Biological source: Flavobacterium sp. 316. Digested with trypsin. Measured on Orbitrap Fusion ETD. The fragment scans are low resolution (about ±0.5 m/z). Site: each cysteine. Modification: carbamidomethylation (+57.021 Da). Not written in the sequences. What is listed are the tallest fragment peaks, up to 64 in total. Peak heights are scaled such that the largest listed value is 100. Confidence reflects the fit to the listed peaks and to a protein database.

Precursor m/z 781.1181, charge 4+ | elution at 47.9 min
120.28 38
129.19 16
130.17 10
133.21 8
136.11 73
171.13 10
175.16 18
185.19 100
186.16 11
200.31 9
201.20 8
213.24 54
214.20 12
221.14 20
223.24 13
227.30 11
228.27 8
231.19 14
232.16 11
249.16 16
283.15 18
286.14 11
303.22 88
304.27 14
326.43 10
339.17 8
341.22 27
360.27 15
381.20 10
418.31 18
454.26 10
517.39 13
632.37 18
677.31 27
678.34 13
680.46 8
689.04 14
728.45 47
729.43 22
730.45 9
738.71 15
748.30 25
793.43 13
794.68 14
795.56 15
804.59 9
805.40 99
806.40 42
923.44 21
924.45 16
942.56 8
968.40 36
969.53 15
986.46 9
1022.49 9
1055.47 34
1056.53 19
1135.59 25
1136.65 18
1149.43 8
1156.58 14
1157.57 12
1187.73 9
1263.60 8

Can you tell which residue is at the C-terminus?
Residue: arginine (R).

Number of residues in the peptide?
Its length is 26 residues.

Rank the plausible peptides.
IVFYNRPMNPENIETFTSYGACVDQR, probability 99%

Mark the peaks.
  120.28 imm(F)
  136.11 imm(Y)
  175.16 y1
  185.19 a2
  213.24 b2
  286.14 y2-NH3
  303.22 y2
  339.17 y5++
  360.27 b3
  418.31 y3
  517.39 y4
  677.31 y5
  678.34 y5 M+1
  748.30 y6
  793.43 b6
  805.40 y7
  806.40 y7 M+1
  968.40 y8
  969.53 y8 M+1
  1055.47 y9
  1056.53 y9 M+1
  1135.59 b9
  1136.65 b9 M+1
  1156.58 y10
  1157.57 y10 M+1
  1187.73 b20++